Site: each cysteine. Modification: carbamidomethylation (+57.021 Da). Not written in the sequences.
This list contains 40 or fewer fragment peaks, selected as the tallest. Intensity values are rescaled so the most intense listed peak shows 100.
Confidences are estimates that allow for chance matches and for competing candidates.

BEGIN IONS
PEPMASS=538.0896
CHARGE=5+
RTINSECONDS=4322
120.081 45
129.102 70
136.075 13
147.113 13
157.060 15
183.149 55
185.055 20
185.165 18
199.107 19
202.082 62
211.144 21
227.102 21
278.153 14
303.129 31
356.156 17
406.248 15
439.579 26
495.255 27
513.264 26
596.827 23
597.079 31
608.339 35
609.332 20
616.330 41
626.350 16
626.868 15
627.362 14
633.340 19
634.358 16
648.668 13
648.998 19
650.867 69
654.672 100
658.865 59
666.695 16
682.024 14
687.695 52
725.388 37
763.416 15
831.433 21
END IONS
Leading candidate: SNTPILVDGKDVM(ox)PEVNKVLDKMK 99%
PTMs: oxidation on M13; Formula: C116H200N30O38S2; Precursor mass error: +1.3 ppm; Explained intensity: 67%; Bonds covered: 12 of 23; Protein match: Glucose-6-phosphate isomerase (GPI, P06744); Location: 107-130; Protein's organism: Homo sapiens; Precursor neutral mass: 2685.412 Da; Order not shown by the fragments: S1-N2, P4-I5, G9-K10, D11-M13, P14-V19, L20-D21
Matched peaks: [(129.102, "y1-H2O+"), (147.113, "y1+"), (183.149, "int PI-CO"), (185.055, "b2-NH3+"), (199.107, "int TP"), (202.082, "b2+"), (211.144, "int PI"), (227.102, "int PE"), (278.153, "y2+"), (303.129, "b3+"), (406.248, "y3+"), (495.255, "b5-H2O+"), (513.264, "b5+"), (608.339, "b6-H2O+"), (616.330, "y16+++"), (626.350, "b6+"), (634.358, "y5+"), (650.867, "y11++"), (654.672, "y17+++"), (687.695, "y18+++"), (725.388, "y19+++"), (831.433, "y14++")]

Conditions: Material from Homo sapiens was analysed. Sample details: clinical group: acute myeloid leukemia; method: Q Exactive LC-MS/MS. Digestion of the proteins employed trypsin. Tandem mass spectra were obtained by HCD.